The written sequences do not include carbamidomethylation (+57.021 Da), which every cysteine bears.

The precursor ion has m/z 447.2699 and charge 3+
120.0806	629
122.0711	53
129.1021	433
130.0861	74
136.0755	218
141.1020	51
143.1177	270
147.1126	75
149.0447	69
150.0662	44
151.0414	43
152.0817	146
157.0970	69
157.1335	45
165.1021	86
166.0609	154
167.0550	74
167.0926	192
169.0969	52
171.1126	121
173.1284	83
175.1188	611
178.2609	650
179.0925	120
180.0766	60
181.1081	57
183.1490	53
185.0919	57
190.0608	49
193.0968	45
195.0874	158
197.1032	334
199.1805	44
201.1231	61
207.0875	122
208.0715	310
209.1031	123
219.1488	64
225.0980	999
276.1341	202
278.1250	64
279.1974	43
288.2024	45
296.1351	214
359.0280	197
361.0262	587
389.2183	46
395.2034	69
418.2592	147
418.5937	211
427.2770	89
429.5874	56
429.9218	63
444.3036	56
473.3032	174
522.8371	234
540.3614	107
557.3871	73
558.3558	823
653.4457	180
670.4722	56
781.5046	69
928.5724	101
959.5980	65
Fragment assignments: y1+ at 175.1188 | y3+ at 444.3036 | y4+ at 557.3871 | y4++ at 279.1974 | y5+ at 670.4722 | y7++ at 473.3032 | y8++ at 522.8371 | y9++ at 558.3558 | y10+++ at 418.2592 | b2+ at 225.0980 | b3+ at 296.1351 | b4+ at 395.2034 | y3-NH3+ at 427.2770 | y4-NH3+ at 540.3614 | y5-NH3+ at 653.4457 | y6-NH3+ at 781.5046 | y7-NH3+ at 928.5724 | b2-H2O+ at 207.0875 | b3-H2O+ at 278.1250 | a2+ at 197.1032 | internal AV-CO at 143.1177 | internal AV at 171.1126 | internal HA-CO at 181.1081 | internal HA at 209.1031 | internal FQ at 276.1341 | internal FQI at 389.2183 | immonium F at 120.0806 | y10+++ M+1 at 418.5937
Possible identities:
- SHAVFQIILRR	firm
PTMs: none; Precursor mass error: -0.4 ppm; Intensity explained: 57%; Source protein: Kinesin-like protein KIF2A (KIF2A, O00139); Protein positions: 435-445; Precursor neutral mass: 1338.788 Da

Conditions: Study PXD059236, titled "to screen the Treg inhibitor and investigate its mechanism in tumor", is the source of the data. This one is from Homo sapiens. Sample conditions: strain: HEK293T expressing RUNX1-Clu-Myc; genotype: overexpression of RUNX1-Clu-Myc; treatment: MG132 then Lanatoside C; dose: MG132 5 µM; time: MG132 1 h, then Lanatoside C 6 h. The peptides result from digestion with trypsin. Spectra from Orbitrap Fusion Lumos, fragmentation method HCD.